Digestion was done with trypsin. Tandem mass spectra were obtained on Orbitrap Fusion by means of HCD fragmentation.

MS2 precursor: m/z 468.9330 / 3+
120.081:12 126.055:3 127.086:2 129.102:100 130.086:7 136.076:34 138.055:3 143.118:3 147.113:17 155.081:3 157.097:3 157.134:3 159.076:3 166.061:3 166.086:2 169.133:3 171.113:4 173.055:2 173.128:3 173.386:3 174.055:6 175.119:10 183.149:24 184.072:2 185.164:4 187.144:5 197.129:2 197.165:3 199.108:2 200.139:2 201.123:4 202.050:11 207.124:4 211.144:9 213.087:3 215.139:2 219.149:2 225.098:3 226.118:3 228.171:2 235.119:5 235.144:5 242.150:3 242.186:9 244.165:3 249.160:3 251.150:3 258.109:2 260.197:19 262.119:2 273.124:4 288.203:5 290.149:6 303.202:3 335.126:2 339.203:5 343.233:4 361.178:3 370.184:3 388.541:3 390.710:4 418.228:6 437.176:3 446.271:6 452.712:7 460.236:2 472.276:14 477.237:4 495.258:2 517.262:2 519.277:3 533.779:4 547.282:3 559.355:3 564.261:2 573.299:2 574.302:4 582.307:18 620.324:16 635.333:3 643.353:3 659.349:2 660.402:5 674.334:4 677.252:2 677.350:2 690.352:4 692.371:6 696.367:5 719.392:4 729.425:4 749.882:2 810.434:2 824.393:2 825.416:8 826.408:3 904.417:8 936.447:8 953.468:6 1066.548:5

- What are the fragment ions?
  - y1 +K, 147.113
- y2 +L, 260.197
- y4 +PD, 472.276
- y6 +SH, 696.367
- y7 +E, 825.416
- y8 +Q, 953.468
- y8(2+), 477.237
- y9 +L, 1066.548
- y9(2+), 533.779
- y10(2+) +P, 582.307
- y10(3+), 388.541
- b2 +IK, 242.186
- b10(2+), 573.299
- y1-H2O, 129.102
- y1-NH3, 130.086
- y8-NH3, 936.447
- int(PLQ), 339.203
- int(SHPD), 437.176

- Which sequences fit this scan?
  * IKPLQESHPDLK - 0.99